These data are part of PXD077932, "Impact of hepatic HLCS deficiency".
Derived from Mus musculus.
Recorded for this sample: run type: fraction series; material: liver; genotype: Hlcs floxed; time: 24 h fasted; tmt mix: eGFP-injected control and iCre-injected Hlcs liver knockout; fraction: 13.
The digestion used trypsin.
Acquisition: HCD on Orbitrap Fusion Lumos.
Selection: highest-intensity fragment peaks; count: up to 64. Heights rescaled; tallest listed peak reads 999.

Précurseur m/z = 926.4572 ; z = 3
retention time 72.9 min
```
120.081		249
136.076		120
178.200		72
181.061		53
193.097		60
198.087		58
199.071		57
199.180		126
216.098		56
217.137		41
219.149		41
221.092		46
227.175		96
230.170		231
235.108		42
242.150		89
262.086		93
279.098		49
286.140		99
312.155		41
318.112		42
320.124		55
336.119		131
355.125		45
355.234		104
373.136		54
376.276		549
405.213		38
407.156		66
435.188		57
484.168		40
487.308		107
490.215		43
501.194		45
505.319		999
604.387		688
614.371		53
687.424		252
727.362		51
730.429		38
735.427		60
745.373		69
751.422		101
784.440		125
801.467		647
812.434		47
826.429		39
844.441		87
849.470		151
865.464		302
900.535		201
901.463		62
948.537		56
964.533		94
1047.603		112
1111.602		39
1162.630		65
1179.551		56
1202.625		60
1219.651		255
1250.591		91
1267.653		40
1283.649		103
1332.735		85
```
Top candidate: ILQSSSEVGYDAMLGDFVNM(ox)VEK(tmt), probability 60%; else ILQSSSEVGYDAM(ox)LGDFVNMVEK(tmt), probability 40%
Same sequence; the site is what is uncertain.
From protein: 60 kDa heat shock protein, mitochondrial (Hspd1, P63038) | Position in protein: 494-516 | Taxon: Mus musculus | Observed mass: 2776.350 Da
Ions assigned (top candidate):
ion	m/z
y1+ +K(tmt)	376.276
y2+ +E	505.319
y3+ +V	604.387
y4+ +M(ox)	751.422
y5+ +N	865.464
y6+ +V	964.533
y7+ +F	1111.602
y9+ +GD	1283.649
b2+ +IL	227.175
b3+ +Q	355.234
b7+	745.373
b8+ +V	844.441
b9+ +G	901.463
b11+ +YD	1179.551
b12+ +A	1250.591
y2-H2O+	487.308
y4-CH4SO+	687.424
y5-CH4SO+	801.467
y6-CH4SO+	900.535
y7-CH4SO+	1047.603
y8-CH4SO+	1162.630
y9-CH4SO+	1219.651
y10-CH4SO+	1332.735
b7-H2O+	727.362
b8-H2O+	826.429
a2+	199.180
internal GY-CO	193.097
internal QS-H2O	198.087
internal QS	216.098
internal GY	221.092
internal LQ	242.150
internal NM(ox)	262.086
internal YD	279.098
internal EVG	286.140
internal DAM	318.112
internal GDF	320.124
internal GYD	336.119
internal GYDA	407.156
internal VGYD	435.188
immonium F	120.081
immonium Y	136.076
tag ion	230.170